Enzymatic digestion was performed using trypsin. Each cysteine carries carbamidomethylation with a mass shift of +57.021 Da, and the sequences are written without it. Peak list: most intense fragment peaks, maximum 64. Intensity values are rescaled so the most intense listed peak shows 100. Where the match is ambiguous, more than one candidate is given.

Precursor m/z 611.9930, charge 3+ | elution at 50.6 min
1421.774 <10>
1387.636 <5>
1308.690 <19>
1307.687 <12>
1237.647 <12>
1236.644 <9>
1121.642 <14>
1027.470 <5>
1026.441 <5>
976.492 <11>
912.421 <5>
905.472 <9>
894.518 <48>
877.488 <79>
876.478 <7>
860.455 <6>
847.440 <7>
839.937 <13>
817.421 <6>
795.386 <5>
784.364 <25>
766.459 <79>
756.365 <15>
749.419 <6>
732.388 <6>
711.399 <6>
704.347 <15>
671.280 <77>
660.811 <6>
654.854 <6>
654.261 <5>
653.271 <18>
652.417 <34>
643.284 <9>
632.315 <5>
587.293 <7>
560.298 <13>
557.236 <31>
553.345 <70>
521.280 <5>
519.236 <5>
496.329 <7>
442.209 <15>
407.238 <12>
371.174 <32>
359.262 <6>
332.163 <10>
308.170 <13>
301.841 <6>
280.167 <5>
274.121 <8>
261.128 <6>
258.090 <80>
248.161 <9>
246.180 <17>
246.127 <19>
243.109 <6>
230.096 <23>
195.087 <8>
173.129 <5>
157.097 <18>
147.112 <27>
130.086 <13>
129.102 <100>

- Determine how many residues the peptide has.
  Residue count: 18.

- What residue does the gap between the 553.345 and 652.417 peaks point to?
  The match is valine (V): gap 99.072, residue mass 99.068.

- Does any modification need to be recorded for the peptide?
  Negative.

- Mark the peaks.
  a2 at 129.102; int(PC) at 258.090; y8-NH3 at 877.488; y7 at 766.459; y5 at 553.345; y8 at 894.518; y6 at 652.417; int(PCI) at 371.174; int(PCIAD) at 557.236; y1 at 147.112; int(PC-CO) at 230.096; y13 13C at 1308.690; int(CI-CO) at 246.127; b2 at 157.097; y2 at 246.180; int(PCIA) at 442.209; y11 at 1121.642; y1-NH3 at 130.086; int(GHI) at 308.170; y13 at 1307.687; int(VGHI) at 407.238; int(GH) at 195.087; int(CI) at 274.121; y4 at 496.329; y3 at 359.262; y7-NH3 at 749.419; int(QN) at 243.109

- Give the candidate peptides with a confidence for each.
  GVPCIADGGIQNVGHIVK 0.99

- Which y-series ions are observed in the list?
  y1, y2, y3, y4, y5, y6, y7, y8, y11 and y13.